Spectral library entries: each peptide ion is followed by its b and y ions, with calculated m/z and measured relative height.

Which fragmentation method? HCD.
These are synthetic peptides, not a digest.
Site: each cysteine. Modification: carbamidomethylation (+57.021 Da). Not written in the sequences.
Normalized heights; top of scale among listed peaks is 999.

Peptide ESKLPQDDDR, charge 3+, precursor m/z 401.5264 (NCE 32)
175.1190 490 y1
217.0819 5 b2
260.6035 3 y4²⁺
290.1459 999 y2
345.1768 4 b3
373.1592 142 y6²⁺
405.1729 449 y3
429.7012 6 y7²⁺
458.2609 39 b4
520.1998 791 y4
648.2584 157 y5
745.3111 204 y6
858.3952 40 y7

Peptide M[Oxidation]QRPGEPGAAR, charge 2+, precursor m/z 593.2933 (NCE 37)
175.1190 553 y1
432.2024 109 b3
435.2003 108 b8²⁺
471.2674 863 y5
519.7756 214 y10²⁺
715.3192 203 b6
754.3842 999 y8

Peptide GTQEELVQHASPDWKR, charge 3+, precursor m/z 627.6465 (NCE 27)
159.0764 225 b2
175.1190 79 y1
245.1503 19 y3²⁺
287.1350 67 b3
303.2139 13 y2
351.1901 72 y5²⁺
394.7061 24 y6²⁺
416.1776 77 b4
430.2247 15 y7²⁺
489.2932 97 y3
498.7541 145 y8²⁺
511.7487 34 b9²⁺
545.2202 36 b5
547.2673 10 b10²⁺
562.7834 148 y9²⁺
590.7833 23 b11²⁺
604.3202 24 y4
612.3176 423 y10²⁺
658.3043 34 b6
668.8597 380 y11²⁺
701.3729 227 y5
733.3810 576 y12²⁺
757.3727 19 b7
788.4050 132 y6
797.9023 999 y13²⁺
853.9103 319 b15²⁺
859.4421 104 y7
861.9315 498 y14²⁺
885.4312 4 b8
996.5010 61 y8
1022.4902 9 b9
1093.5272 4 b10
1124.5596 30 y9
1180.5593 13 b11
1223.6279 7 y10
1392.6390 3 b13

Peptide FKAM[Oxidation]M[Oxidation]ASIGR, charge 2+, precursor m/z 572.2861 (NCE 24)
175.1190 102 y1
232.1404 136 y2
276.1707 642 b2
345.2245 44 y3
347.2078 119 b3
432.2565 117 y4
434.7044 75 y8²⁺
494.2432 61 b4
498.7519 468 y9²⁺
503.2936 113 y5
641.2786 24 b5
650.3290 131 y6
712.3157 38 b6
797.3644 206 y7
799.3477 26 b7
868.4016 999 y8
912.4318 65 b8
969.4532 16 b9

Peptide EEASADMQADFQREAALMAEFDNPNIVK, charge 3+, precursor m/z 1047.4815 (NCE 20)
147.1128 193 y1
246.1812 418 y2
259.0925 189 b2
330.1296 162 b3
359.2653 52 y3
417.1616 50 b4
488.1987 57 b5
570.3610 415 y5
603.2256 100 b6
639.3134 57 y11²⁺
684.4039 252 y6
799.4308 432 y7
804.8334 87 b14²⁺
840.3519 174 b15²⁺
875.8705 396 b16²⁺
932.4125 473 b17²⁺
946.4993 675 y8
997.9327 224 b18²⁺
1033.4513 354 b19²⁺
1047.0278 92 y18²⁺
1075.5419 804 y9
1097.9727 137 b20²⁺
1140.0599 150 y20²⁺
1146.5790 999 y10
1204.0892 82 y21²⁺
1269.6094 78 y22²⁺
1277.6195 575 y11
1327.1229 116 y23²⁺
1362.6415 73 y24²⁺
1390.7035 246 y12
1406.1575 79 y25²⁺
1461.7406 98 y13

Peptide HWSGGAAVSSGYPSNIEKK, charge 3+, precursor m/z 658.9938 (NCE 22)
147.1128 81 y1
275.2078 138 y2
324.1455 418 b2
334.1510 137 b7²⁺
383.6852 270 b8²⁺
408.2347 486 y7²⁺
411.1775 59 b3
427.2012 252 b9²⁺
470.7172 71 b10²⁺
489.7664 119 y8²⁺
499.2279 47 b11²⁺
518.2771 94 y9²⁺
561.7931 158 y10²⁺
580.7596 79 b12²⁺
605.3091 331 y11²⁺
629.2860 49 b13²⁺
654.8433 87 y12²⁺
667.2947 487 b7
766.3631 315 b8
782.9019 75 y16²⁺
815.4622 999 y7
826.4179 702 y17²⁺
853.3951 117 b9
919.4576 397 y18²⁺
940.4272 101 b10
978.5255 83 y8
997.4486 301 b11
1035.5470 222 y9
1122.5790 107 y10
1160.5120 113 b12
1209.6110 246 y11

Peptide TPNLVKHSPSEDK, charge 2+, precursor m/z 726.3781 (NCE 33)
147.1128 585 y1
199.1077 336 b2
262.1397 548 y2
313.1506 297 b3
426.2347 636 b4
525.3031 389 b5
570.3064 93 y10²⁺
575.2672 763 y5
595.8118 98 b11²⁺
627.3279 480 y11²⁺
653.3253 410 b12²⁺
662.2991 631 y6
675.8542 999 y12²⁺
799.3581 725 y7
877.4890 233 b8
927.4531 763 y8
1026.5215 505 y9
1139.6055 164 y10
1190.6165 147 b11
1253.6484 235 y11

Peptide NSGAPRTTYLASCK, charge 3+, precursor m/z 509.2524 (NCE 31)
147.1128 136 y1
202.0822 233 b2
259.1037 84 b3
289.6520 32 y5²⁺
307.1435 251 y2
330.1408 30 b4
394.1755 295 y3
465.2126 499 y4
550.2819 14 y9²⁺
578.2966 263 y5
598.8082 740 y10²⁺
634.3268 231 y11²⁺
662.8375 999 y12²⁺
706.3536 548 y13²⁺
741.3600 74 y6
943.4553 16 y8

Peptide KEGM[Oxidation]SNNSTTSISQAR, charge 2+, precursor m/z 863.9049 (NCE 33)
175.1190 240 y1
246.1561 112 y2
315.1663 89 b3
374.2146 71 y3
461.2467 542 y4
574.3307 135 y5
661.3628 318 y6
762.4105 256 y7
777.3196 67 b7
863.4581 999 y8
950.4902 404 y9
1064.5331 279 y10
1178.5760 194 y11
1265.6080 287 y12

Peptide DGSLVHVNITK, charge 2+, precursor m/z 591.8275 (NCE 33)
147.1128 458 y1
173.0557 131 b2
248.1605 565 y2
260.0877 533 b3
356.2110 207 y6²⁺
361.2445 86 y3
373.1718 224 b4
405.7452 161 y7²⁺
411.7089 56 b8²⁺
462.2873 113 y8²⁺
472.2402 97 b5
475.2875 387 y4
505.8033 154 y9²⁺
518.7747 41 b10²⁺
534.3140 246 y10²⁺
574.3559 352 y5
609.2991 245 b6
708.3675 215 b7
711.4148 999 y6
810.4832 570 y7
822.4105 335 b8
923.5673 75 y8
935.4945 244 b9
1010.5993 91 y9
1036.5422 70 b10
1067.6207 16 y10

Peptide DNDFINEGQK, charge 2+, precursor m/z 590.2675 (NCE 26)
147.1128 86 y1
230.0771 409 b2
275.1714 28 y2
332.1928 207 y3
344.6848 4 y6²⁺
345.1041 649 b3
418.2191 19 y7²⁺
461.2354 141 y4
475.7325 18 y8²⁺
492.1725 210 b4
532.7540 17 y9²⁺
575.2784 999 y5
605.2566 47 b5
688.3624 979 y6
719.2995 6 b6
835.4308 565 y7
848.3421 19 b7
905.3635 5 b8
950.4578 557 y8
1033.4221 5 b9
1064.5007 4 y9

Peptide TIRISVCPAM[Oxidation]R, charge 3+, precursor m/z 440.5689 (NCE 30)
175.1190 100 y1
215.1390 39 b2
245.6257 195 y4²⁺
286.1818 53 b5²⁺
322.1544 32 y2
325.6411 60 y5²⁺
335.7159 26 b6²⁺
371.2401 52 b3
393.1915 99 y3
484.3242 35 b4
490.2442 999 y4
553.2839 34 y9²⁺
571.3562 353 b5
609.8259 25 y10²⁺
650.2749 117 y5
670.4246 771 b6
830.4553 56 b7